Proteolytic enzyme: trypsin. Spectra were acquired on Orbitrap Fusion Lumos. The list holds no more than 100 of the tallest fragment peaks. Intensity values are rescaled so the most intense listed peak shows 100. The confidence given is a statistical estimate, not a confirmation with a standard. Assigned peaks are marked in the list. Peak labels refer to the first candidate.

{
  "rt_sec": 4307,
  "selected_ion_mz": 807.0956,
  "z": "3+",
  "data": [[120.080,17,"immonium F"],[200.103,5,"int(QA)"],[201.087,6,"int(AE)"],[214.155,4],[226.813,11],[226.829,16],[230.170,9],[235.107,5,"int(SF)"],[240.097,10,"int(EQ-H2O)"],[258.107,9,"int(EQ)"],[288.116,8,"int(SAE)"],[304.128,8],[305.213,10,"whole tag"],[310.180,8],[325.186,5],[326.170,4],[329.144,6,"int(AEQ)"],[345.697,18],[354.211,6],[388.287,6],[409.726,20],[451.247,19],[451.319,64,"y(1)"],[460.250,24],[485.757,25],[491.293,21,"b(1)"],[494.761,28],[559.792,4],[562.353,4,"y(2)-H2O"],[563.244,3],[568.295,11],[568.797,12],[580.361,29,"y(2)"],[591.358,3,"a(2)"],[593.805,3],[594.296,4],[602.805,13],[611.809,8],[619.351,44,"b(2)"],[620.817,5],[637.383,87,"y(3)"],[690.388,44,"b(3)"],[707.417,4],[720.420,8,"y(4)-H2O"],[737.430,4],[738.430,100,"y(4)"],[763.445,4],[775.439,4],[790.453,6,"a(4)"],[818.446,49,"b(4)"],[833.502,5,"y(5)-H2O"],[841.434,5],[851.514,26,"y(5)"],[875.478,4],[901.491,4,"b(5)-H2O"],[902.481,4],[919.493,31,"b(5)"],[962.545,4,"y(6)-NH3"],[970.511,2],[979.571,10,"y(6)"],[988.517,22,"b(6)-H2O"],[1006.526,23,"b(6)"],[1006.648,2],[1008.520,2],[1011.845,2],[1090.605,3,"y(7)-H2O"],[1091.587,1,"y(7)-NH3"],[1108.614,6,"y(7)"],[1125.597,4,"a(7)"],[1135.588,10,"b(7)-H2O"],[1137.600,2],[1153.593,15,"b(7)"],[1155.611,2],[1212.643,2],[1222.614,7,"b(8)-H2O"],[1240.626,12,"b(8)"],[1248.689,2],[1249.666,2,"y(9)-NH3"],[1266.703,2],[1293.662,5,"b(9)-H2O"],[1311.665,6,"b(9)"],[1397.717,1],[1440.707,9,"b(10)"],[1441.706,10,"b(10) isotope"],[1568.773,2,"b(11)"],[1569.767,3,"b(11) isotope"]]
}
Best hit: (tmtpro)-WQAQTSFSAEQLTGEK(tmtpro)
Certainty: very strong
Formula: C95[13C]14H169N23[15N]4O34 | Matched intensity: 70% | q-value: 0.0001 | Precursor neutral mass: 2418.265 Da | Order taken from the database: none